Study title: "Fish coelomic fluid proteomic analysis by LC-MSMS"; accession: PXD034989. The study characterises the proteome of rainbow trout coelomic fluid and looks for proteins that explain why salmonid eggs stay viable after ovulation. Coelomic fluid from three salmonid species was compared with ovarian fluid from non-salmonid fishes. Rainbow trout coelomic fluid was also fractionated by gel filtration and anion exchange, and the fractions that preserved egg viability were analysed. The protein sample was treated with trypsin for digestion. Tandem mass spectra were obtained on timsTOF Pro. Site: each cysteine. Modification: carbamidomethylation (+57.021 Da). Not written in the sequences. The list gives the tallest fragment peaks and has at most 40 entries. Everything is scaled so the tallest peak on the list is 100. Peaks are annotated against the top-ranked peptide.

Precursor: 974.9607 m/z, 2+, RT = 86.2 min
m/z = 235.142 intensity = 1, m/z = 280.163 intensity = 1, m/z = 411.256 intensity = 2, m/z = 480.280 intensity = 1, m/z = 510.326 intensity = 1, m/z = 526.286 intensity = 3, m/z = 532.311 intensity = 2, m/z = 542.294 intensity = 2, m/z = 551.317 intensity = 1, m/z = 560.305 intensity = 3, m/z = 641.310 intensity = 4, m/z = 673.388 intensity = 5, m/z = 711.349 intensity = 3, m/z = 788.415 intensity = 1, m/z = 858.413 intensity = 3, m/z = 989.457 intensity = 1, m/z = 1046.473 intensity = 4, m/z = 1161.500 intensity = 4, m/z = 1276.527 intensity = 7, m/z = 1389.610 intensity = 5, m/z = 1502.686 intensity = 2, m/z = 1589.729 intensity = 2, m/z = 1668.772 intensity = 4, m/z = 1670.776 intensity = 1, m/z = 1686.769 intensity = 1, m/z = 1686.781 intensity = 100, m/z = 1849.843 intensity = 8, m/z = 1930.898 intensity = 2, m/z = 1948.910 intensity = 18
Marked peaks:
m/z 480.280: y4
m/z 551.317: y5
m/z 711.349: y6
m/z 858.413: y7
m/z 989.457: y8
m/z 1046.473: y9
m/z 1161.500: y10
m/z 1276.527: y11
m/z 1389.610: y12
m/z 1502.686: y13
m/z 1589.729: y14
m/z 1686.781: y15
m/z 1849.843: y16
m/z 560.305: b5
m/z 673.388: b6
m/z 788.415: b7
m/z 1668.772: y15-H2O
m/z 542.294: b5-H2O
m/z 235.142: a2
m/z 532.311: a5
m/z 1948.910: precursor
m/z 411.256: PSLL internal
m/z 526.286: PSLLD internal
m/z 641.310: PSLLDD internal
Sequence: VYPSLLDDGMFCAGYLK
Chance of being right: 99%
PTMs: only the fixed ones; Precursor error: -2.2 ppm; Matched intensity: 96%; Precursor neutral mass: 1947.907 Da